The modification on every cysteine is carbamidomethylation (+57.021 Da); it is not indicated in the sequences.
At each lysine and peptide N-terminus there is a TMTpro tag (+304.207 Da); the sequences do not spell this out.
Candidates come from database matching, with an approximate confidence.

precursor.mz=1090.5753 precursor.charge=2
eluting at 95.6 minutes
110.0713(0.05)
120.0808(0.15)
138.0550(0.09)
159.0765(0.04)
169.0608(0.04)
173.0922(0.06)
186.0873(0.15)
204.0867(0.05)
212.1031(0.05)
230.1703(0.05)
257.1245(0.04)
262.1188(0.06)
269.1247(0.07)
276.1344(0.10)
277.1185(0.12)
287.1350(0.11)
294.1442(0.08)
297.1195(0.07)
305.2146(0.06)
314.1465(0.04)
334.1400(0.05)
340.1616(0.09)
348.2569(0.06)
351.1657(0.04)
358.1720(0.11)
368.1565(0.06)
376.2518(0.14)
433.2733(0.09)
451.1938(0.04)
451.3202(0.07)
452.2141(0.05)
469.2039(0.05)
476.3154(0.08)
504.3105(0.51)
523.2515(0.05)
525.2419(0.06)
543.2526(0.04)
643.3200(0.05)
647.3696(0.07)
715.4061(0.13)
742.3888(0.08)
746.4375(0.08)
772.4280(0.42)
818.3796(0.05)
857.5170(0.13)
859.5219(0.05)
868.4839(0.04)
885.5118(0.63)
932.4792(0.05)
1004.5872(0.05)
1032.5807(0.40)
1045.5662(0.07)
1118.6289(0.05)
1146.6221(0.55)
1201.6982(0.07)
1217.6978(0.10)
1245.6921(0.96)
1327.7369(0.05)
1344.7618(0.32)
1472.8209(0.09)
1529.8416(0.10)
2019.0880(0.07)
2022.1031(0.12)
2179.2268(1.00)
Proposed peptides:
1) AGAPNGLFNVVQGGAATGQF (secure)
Molecular formula: C91[13C]7H151N25[15N]2O29
Calculated mass: 2179.1347 Da
Mass error: +0.6 ppm
Share of listed intensity explained: 73%
Taxon: Rattus norvegicus
Cleavage: one end was not made by the enzyme
Order not shown by the fragments: P4-N5, G14-A15, Q19-F20
Marked peaks: 1245.69 -> b10; 885.51 -> b7; 1146.62 -> b9; 504.31 -> b3; 772.43 -> b6; 1032.58 -> b8; 1344.76 -> b11; 186.09 -> int. QG; 120.08 -> immonium F; 376.25 -> b1; 715.41 -> b5; 857.52 -> a7; 277.12 -> y2-NH3; 287.14 -> int. TGQ; 358.17 -> int. ATGQ; 1217.70 -> a10; 1529.84 -> b13; 276.13 -> y2-H2O; 433.27 -> b2; 340.16 -> int. GAPN; 1472.82 -> b12; 476.32 -> a3; 294.14 -> y2; 269.12 -> int. PNG; 173.09 -> int. AT; 348.26 -> a1; 262.12 -> int. FN; 305.21 -> whole tag; 452.21 -> y4; 212.10 -> int. PN; 643.32 -> int. PNGLFN; 1004.59 -> a8; 818.38 -> y9-H2O; 334.14 -> y3-NH3; 1118.63 -> a9; 523.25 -> y5; 1327.74 -> b11-NH3; 314.15 -> int. QGGA; 868.48 -> b7-NH3; 257.12 -> int. GGAA; 159.08 -> int. TG; 351.17 -> y3

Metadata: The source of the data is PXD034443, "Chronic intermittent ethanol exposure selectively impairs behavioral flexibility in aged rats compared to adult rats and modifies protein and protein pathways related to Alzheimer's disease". Taxon: Rattus norvegicus. Sample details: material: hippocampus; time: aged (70 weeks old at start); tmt mix: ethanol gavage and water gavage rats; fraction: 9. Proteolysis was carried out with trypsin. Acquired on Q Exactive HF.